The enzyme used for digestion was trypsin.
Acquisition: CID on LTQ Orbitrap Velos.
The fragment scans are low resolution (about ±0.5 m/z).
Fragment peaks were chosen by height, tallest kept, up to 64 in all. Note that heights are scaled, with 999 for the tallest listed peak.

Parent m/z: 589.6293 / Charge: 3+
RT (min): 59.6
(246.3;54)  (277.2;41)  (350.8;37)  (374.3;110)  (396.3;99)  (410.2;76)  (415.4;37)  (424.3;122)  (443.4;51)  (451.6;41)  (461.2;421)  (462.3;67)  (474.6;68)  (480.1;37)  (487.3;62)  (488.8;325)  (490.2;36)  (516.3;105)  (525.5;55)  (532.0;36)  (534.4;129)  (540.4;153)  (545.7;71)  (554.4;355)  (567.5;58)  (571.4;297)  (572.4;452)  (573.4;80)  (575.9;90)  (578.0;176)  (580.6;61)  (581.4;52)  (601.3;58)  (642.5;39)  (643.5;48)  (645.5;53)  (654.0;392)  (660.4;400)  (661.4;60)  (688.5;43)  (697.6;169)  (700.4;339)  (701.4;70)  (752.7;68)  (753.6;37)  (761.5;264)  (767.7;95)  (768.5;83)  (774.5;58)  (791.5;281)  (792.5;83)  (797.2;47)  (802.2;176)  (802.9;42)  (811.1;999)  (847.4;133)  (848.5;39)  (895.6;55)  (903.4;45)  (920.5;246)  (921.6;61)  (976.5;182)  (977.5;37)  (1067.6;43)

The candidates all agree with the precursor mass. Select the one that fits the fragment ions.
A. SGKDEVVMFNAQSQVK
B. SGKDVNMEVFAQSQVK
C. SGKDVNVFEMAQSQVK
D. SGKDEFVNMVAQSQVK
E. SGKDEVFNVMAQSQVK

SGKDVNVFEMAQSQVK (C). b and y ion matches: 12 for A, 11 for B, 22 for C, 9 for D and 14 for E.

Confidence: secure
What each peak is: 811.1: b15^2, 572.4: y5-NH3, 461.2: y4, 660.4: y6, 654.0: b12^2, 554.4: b10^2, 700.4: b7, 488.8: b9^2, 571.4: y5-H2O, 791.5: y7, 761.5: b14^2, 920.5: y8, 976.5: b9, 697.6: b13^2, 847.4: b8, 534.4: y9^2, 424.3: b8^2, 374.3: y3, 396.3: y7^2, 792.5: y7 13C, 573.4: y5-NH3 13C, 701.4: b7 13C, 462.3: y4 13C, 487.3: b5, 921.6: y8 13C, 661.4: y6 13C, 601.3: b6, 774.5: y7-NH3, 246.3: y2, 443.4: y4-H2O, 903.4: y8-NH3, 1067.6: y9, 642.5: y6-H2O, 848.5: b8 13C, 350.8: b7^2, 977.5: b9 13C